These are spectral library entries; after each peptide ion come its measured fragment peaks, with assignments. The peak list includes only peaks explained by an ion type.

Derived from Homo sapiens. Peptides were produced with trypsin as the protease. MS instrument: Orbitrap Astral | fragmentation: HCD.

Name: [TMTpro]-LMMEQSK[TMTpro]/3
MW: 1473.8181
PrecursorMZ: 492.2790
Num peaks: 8
269.678 107 y2++
390.303 122 a1
418.296 476 b1
451.320 450 y1
538.352 444 y2
549.337 999 b2
680.376 411 b3
809.420 277 b4
Est. probability: 95%

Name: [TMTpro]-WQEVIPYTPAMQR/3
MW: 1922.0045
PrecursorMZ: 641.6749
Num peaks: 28
136.075 59 imm(Y)
141.101 31 int. PA-CO
159.091 92 imm(W)
169.096 47 int. PA
175.118 88 y1
233.128 239 int. PY-CO
258.107 30 int. QE
261.123 58 int. PY
286.150 66 y2-NH3
301.658 36 y5++
305.214 42 tag ion
362.171 53 int. PYT
434.217 37 y3
463.299 60 a1
491.291 157 b1
602.307 198 y5
619.348 204 b2
635.667 26 parent-H2O+++
686.322 39 y6-NH3
703.354 133 y6
720.399 118 a3
748.395 754 b3
819.471 67 a4
847.460 496 b4
866.424 61 y7
960.552 79 b5
963.470 999 y8
1076.561 73 y9
Est. probability: 99%